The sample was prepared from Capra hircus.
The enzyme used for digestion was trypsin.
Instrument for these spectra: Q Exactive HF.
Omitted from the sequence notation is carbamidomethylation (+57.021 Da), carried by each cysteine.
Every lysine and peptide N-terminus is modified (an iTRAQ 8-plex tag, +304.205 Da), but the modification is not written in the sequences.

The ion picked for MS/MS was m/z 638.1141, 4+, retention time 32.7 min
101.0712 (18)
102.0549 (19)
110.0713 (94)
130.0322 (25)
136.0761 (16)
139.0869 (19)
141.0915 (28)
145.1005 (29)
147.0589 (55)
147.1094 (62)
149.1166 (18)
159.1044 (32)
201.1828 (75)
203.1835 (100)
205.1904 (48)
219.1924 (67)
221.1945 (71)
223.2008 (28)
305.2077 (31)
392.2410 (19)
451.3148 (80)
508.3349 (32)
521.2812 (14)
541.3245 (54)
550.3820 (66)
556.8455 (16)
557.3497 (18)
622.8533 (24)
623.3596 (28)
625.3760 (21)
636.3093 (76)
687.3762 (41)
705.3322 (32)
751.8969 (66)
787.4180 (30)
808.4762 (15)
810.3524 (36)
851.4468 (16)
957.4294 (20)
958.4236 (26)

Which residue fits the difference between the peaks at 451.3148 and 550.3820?
They sit 99.0672 apart, and that matches valine (V) (residue mass 99.0684).

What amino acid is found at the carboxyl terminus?
Lysine, written K.

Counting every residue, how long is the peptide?
14 residues in total.

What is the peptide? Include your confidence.
NKTEYEEAQNAIVK (secure)

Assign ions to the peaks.
- 101.0712: immonium Q
- 102.0549: immonium E
- 136.0761: immonium Y
- 451.3148: y1
- 541.3245: b4++
- 550.3820: y2
- 622.8533: b5++
- 623.3596: b5++ M+1
- 687.3762: b6++
- 751.8969: b7++
- 787.4180: b8++
- 851.4468: b9++

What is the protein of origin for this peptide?
DNA mismatch repair protein (A0A8C2NZB0), residues 566 to 579 (not unique: other genes encoding it, 5).

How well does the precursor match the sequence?
By calculation the m/z is 638.1139, which means an error of +0.3 ppm.

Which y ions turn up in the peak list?
y1 and y2.

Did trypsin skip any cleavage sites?
Missed cleavage count: 1; located after K2.